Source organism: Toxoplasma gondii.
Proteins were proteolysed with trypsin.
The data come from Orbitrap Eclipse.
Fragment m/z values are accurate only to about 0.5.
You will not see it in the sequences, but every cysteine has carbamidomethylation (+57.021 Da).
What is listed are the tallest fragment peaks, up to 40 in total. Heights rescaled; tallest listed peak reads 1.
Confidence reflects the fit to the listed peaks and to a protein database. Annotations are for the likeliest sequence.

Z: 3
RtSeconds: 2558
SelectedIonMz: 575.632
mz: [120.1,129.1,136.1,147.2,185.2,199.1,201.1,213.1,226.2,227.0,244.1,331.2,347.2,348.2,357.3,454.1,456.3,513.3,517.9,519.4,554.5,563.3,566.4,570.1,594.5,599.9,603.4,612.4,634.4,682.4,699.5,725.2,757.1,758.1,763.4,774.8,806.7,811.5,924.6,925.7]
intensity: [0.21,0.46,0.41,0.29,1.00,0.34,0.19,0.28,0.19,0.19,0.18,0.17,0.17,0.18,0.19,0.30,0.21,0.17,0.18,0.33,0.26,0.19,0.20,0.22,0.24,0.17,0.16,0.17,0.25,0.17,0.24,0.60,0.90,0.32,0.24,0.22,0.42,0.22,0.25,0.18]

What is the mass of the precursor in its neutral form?
Using (m/z − 1.00728) × 3, the mass is 1723.874 Da.

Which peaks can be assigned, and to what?
147.2,y1
347.2,y3
563.3,y5
634.4,y6
763.4,y7
699.5,y12++
757.1,y13++
806.7,y14++
213.1,b2
129.1,y1-H2O
185.2,a2

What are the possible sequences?
LVDKIVM[Oxidation]M[Oxidation]EATDTVK
Chance of being right: 0.99
Lower-ranked matches: none close

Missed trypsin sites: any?
The chain stayed uncut after K4, which makes 1.